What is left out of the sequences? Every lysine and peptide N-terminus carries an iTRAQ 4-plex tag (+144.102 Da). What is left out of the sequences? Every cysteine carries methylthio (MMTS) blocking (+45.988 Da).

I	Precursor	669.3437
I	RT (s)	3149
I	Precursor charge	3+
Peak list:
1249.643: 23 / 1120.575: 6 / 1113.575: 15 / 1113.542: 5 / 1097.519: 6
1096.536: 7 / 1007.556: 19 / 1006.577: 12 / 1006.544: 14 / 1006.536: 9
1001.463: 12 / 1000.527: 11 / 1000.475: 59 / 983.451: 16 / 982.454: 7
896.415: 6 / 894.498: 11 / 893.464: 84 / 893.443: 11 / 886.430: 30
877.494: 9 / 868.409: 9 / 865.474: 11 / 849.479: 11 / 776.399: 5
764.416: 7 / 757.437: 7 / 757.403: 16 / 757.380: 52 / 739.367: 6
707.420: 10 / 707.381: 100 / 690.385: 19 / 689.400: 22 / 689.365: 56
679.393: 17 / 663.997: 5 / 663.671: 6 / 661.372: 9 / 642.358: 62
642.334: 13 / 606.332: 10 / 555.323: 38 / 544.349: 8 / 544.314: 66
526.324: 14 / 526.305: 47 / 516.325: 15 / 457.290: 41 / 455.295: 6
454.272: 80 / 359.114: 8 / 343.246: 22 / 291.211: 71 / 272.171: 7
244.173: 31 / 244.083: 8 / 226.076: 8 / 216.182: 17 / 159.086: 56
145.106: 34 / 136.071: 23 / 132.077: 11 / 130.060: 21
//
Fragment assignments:
ion	m/z
a1	216.182
b1	244.173
y1	291.211
b2	343.246
y2	454.272
b3	457.290
a4	516.325
b4-H2O	526.305
b4	544.314
y3	555.323
y4	642.358
parent-NH3(3+)	663.671
b5-H2O	689.365
b5	707.381
y5-H2O	739.367
y5	757.380
y6-H2O	868.409
y6	886.430
b6	893.464
y7-H2O	982.454
y7-NH3	983.451
y7	1000.475
b7	1006.544
y8-NH3	1096.536
y8	1113.542
b8	1120.575
b9	1249.643
Ranked matches:
- VVNSYWLNEDSTYK 99%
Elemental formula: C86[13C]6H136N20[15N]2O28; Precursor error: +2.8 ppm; Intensity explained: 67%; Cleavages seen: 13 of 13; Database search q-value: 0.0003; Precursor neutral mass: 2005.009 Da; Residues whose order the peaks leave open: none

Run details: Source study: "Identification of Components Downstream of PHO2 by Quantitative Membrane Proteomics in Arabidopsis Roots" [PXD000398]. Sample source (organism): Arabidopsis thaliana. Experimental condition: material: root; fraction: SCX fraction 48. Protein digestion was performed with trypsin. Instrument used: TripleTOF 5600.